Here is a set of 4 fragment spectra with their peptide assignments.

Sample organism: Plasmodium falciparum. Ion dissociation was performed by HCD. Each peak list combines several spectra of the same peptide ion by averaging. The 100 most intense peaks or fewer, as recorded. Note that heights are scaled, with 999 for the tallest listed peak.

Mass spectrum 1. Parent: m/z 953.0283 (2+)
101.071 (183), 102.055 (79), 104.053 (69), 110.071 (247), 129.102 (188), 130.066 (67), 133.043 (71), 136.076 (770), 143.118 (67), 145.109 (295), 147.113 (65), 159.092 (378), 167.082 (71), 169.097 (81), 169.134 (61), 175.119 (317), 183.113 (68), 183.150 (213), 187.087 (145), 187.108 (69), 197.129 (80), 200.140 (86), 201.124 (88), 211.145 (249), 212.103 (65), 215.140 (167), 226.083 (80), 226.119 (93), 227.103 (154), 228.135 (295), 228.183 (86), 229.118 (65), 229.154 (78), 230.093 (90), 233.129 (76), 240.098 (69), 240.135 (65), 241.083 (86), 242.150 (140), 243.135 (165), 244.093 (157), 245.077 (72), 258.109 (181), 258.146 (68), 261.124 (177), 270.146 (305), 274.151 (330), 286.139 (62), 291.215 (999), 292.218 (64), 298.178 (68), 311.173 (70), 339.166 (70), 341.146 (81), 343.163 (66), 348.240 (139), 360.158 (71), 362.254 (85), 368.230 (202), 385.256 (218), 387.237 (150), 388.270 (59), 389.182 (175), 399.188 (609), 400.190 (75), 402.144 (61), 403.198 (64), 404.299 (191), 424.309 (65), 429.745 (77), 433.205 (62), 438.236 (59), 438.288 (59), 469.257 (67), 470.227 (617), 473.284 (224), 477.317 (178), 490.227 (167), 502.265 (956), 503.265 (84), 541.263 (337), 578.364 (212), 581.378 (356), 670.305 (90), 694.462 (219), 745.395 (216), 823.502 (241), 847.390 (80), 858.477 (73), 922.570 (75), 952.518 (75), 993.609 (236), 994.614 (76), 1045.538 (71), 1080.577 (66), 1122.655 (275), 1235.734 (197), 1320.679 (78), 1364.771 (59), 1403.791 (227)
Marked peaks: 291.215 = y(1) +K[+144.1021], 477.317 = y(3) +SV, 578.364 = y(4) +T, 1080.577 = y(8), 1403.791 = y(11) +PII, 274.151 = b(1) +[+144.1021]-E, 387.237 = b(2) +I, 502.265 = b(3) +D, 102.055 = immonium E, 104.053 = immonium M, 145.109 = cleaved tag, 292.218 = y(1) iso1, 503.265 = b(3) iso1
Peptide call: [+144.1021]-EIDPIIEEMLTSVK[+144.1021]
Est. probability: 99%

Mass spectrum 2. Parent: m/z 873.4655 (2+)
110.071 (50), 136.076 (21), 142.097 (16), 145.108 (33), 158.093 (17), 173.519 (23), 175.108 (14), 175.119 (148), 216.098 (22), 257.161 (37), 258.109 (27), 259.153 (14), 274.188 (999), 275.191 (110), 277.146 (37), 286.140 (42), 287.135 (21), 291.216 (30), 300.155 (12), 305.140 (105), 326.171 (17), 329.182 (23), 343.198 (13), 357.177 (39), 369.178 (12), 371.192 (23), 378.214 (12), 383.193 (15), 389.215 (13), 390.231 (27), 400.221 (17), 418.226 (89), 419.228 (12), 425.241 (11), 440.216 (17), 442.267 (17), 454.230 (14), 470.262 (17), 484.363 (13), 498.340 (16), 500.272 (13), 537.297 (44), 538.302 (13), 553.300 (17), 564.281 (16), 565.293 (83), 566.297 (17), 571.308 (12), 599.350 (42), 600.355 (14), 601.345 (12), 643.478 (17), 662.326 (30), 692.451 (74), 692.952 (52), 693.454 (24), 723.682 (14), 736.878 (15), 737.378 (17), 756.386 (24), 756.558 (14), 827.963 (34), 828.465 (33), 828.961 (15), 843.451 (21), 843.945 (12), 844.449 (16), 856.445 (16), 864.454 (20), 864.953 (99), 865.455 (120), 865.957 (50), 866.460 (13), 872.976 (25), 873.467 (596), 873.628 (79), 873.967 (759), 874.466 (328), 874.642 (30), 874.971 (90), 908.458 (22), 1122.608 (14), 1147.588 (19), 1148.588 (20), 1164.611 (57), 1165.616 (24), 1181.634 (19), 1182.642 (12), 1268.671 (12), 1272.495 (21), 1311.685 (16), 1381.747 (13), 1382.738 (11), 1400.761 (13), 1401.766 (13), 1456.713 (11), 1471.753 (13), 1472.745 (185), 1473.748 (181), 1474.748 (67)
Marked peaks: 175.119 = y(1) +R, 274.188 = y(2) +V, 389.215 = y(3) +D, 599.350 = y(5) +PL, 442.267 = y(7)(2+) +QR, 1181.634 = y(10) +PNS, 305.140 = b(1) +[+144.1021]-C[+57.0215], 418.226 = b(2) +I, 565.293 = b(3) +F, 1147.588 = b(8), 1472.745 = b(11) +PLD, 736.878 = b(11)(2+), 158.093 = y(1)-17, 257.161 = y(2)-17, 1164.611 = y(10)-17, 1311.685 = y(11)-17, 400.221 = b(2)-18, 277.146 = a(1), 390.231 = a(2), 537.297 = a(3), 864.454 = precursor-18(2+), 864.953 = precursor-17(2+), 873.467 = precursor(2+), 216.098 = int SQ, 326.171 = int PLD, 425.241 = int PLDV, 145.108 = cleaved tag, 275.191 = y(2) iso1, 419.228 = b(2) iso1, 538.302 = a(3) iso1, 566.297 = b(3) iso1, 600.355 = y(5) iso1, 737.378 = b(11)(2+) iso1, 865.455 = precursor-17(2+) iso1, 865.957 = precursor-17(2+) iso2, 866.460 = precursor-17(2+) iso3, 873.967 = precursor(2+) iso1, 874.466 = precursor(2+) iso2, 874.971 = precursor(2+) iso3, 1148.588 = b(8) iso1, 1165.616 = y(10)-17 iso1, 1182.642 = y(10) iso1, 1473.748 = b(11) iso1, 1474.748 = b(11) iso2
Peptide call: [+144.1021]-C[+57.0215]IFPNSQRPLDVR
Est. probability: 99%

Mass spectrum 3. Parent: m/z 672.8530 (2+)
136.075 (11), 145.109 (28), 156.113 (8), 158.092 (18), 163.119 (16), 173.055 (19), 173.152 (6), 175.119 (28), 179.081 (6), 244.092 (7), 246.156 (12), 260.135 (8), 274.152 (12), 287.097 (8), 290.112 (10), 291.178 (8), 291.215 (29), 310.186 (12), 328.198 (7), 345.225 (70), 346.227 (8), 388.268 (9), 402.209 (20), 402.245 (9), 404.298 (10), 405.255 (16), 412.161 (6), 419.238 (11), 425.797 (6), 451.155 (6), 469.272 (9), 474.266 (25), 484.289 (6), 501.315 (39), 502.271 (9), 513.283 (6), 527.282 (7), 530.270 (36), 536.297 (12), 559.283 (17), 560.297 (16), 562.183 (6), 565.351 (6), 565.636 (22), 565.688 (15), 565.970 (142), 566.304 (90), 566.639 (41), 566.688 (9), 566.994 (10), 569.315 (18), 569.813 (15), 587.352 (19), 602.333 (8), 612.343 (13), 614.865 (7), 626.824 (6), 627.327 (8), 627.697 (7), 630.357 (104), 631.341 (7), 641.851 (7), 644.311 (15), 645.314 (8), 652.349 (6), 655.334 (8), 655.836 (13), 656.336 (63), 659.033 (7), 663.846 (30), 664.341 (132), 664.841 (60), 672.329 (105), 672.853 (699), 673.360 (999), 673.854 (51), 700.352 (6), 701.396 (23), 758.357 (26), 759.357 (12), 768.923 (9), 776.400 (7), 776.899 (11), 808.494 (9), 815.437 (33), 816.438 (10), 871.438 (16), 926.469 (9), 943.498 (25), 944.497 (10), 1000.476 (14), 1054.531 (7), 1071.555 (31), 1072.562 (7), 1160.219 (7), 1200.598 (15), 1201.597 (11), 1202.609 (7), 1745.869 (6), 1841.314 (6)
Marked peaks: 175.119 = y(1) +R, 345.225 = y(3) +GI, 474.266 = y(4) +E, 587.352 = y(5) +L, 701.396 = y(6) +N, 815.437 = y(7) +N, 943.498 = y(8) +Q, 1071.555 = y(9) +Q, 274.152 = b(1) +[+144.1021]-E, 402.209 = b(2) +Q, 530.270 = b(3) +Q, 644.311 = b(4) +N, 758.357 = b(5) +N, 871.438 = b(6) +L, 1000.476 = b(7) +E, 158.092 = y(1)-17, 328.198 = y(3)-17, 926.469 = y(8)-17, 1054.531 = y(9)-17, 527.282 = y(9)-18(2+), 246.156 = a(1), 502.271 = a(3), 663.846 = precursor-18(2+), 664.341 = precursor-17(2+), 672.853 = precursor(2+), 145.109 = cleaved tag, 346.227 = y(3) iso1, 645.314 = b(4) iso1, 664.841 = precursor-17(2+) iso1, 673.360 = precursor(2+) iso1, 673.854 = precursor(2+) iso2, 759.357 = b(5) iso1, 816.438 = y(7) iso1, 944.497 = y(8) iso1, 1072.562 = y(9) iso1
Peptide call: [+144.1021]-EQQNNLEGIR
Est. probability: 99%

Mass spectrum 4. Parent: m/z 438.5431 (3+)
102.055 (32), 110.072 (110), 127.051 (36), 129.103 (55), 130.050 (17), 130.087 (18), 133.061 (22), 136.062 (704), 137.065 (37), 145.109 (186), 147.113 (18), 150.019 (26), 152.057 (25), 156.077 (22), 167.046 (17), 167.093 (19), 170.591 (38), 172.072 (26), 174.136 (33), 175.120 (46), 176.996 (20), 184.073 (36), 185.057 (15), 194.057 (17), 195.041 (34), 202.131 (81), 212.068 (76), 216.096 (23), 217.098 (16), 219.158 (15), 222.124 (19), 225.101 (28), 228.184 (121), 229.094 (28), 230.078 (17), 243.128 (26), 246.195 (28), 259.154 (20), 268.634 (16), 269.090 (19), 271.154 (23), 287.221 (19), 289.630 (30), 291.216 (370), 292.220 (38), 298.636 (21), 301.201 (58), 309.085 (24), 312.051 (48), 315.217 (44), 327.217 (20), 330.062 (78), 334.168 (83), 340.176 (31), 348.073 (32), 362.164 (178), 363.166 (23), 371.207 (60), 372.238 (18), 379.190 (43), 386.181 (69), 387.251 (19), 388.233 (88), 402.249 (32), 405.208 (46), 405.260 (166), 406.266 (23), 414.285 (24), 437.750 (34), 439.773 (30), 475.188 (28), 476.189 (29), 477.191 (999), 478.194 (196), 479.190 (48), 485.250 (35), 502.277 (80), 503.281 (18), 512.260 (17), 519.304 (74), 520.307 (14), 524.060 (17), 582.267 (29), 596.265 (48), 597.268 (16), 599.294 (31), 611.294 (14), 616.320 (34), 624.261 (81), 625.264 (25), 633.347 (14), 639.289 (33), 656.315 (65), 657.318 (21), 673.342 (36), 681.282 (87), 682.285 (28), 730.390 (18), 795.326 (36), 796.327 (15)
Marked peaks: 291.216 = y(1) +K[+144.1021], 405.260 = y(2) +N, 519.304 = y(3) +N, 633.347 = y(4) +N, 202.131 = b(1) +[+144.1021]-G, 362.164 = b(2) +C[+57.0215], 477.191 = b(3) +D, 624.261 = b(4) +F, 681.282 = b(5) +G, 795.326 = b(6) +N, 387.251 = y(2)-18, 388.233 = y(2)-17, 502.277 = y(3)-17, 616.320 = y(4)-17, 673.342 = y(5)-17, 174.136 = a(1), 334.168 = a(2), 596.265 = a(4), 657.318 = precursor(2+), 172.072 = int GN, 229.094 = int NN, 145.109 = cleaved tag, 292.220 = y(1) iso1, 363.166 = b(2) iso1, 406.266 = y(2) iso1, 478.194 = b(3) iso1, 479.190 = b(3) iso2, 503.281 = y(3)-17 iso1, 520.307 = y(3) iso1, 597.268 = a(4) iso1, 625.264 = b(4) iso1, 682.285 = b(5) iso1, 796.327 = b(6) iso1
Peptide call: [+144.1021]-GC[+57.0215]DFGNNNK[+144.1021]
Est. probability: 99%